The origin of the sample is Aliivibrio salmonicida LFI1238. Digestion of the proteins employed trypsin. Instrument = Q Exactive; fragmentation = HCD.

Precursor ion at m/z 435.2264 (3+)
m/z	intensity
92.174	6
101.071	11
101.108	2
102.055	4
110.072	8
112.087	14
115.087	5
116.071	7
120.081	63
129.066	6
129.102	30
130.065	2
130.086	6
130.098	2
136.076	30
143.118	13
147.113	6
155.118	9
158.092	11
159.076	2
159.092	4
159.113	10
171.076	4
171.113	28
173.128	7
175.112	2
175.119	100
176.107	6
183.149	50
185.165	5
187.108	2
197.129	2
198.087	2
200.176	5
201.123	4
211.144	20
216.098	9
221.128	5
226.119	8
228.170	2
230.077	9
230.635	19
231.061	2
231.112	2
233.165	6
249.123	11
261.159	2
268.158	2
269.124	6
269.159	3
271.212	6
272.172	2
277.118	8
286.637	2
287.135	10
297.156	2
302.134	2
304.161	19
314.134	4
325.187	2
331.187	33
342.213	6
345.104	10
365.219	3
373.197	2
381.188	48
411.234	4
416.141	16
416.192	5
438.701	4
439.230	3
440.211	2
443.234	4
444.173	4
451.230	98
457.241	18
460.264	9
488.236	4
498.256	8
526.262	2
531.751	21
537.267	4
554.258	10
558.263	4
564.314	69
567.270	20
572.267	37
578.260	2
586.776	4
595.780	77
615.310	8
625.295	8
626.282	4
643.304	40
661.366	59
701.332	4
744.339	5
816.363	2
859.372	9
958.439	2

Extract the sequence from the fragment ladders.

The precursor ion (m/z 435.2264, charge 3+) has a neutral mass of 1302.657 Da.

Start at 19.018 (water plus a proton) and follow the y series from the C-terminus:
y1 175.119: +156.101 = R
y2 304.161: +129.042 = E
y3 451.230: +147.069 = F
y4 564.314: +113.084 = L/I
y5 661.366: +97.052 = P
Subtract the last y ion from the whole peptide (MH+): 642.30 = a gap, not read here

From a start of one proton (1.007), the b ions read from the N-terminal end:
b2 228.170: +227.163 = tentatively K + V, order unknown
b3 342.213: +114.043 = N
b4 457.241: +115.028 = D
b5 572.267: +115.026 = D
b6 643.304: +71.037 = A

Partial sequence: [227.163 Da]NDDAPLFER. L stands for leucine or isoleucine, which have the same mass.

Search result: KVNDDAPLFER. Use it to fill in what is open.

Gap 227.163 -> KV (227.163)
Peptide mass: 1302.657 Da (calculated).

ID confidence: 99%
Peak labels: 101.108: a1; 102.055: immonium E; 112.087: immonium R-NH3; 120.081: immonium F; 158.092: y1-NH3; 175.119: y1; 200.176: a2; 211.144: b2-NH3; 226.119: y3 2+; 228.170: b2; 230.077: ND internal; 231.061: DD internal; 233.165: LF-CO internal; 249.123: FE-CO internal; 261.159: LF internal; 277.118: FE internal; 286.637: b5 2+; 287.135: y2-NH3; 304.161: y2; 325.187: b3-NH3; 331.187: y5 2+; 342.213: b3; 345.104: NDD internal; 416.141: NDDA internal; 439.230: b4-H2O; 440.211: b4-NH3; 444.173: VNDD internal; 451.230: y3; 457.241: b4; 554.258: b5-H2O; 564.314: y4; 572.267: b5; 615.310: a6; 625.295: b6-H2O; 626.282: b6-NH3; 643.304: b6; 661.366: y5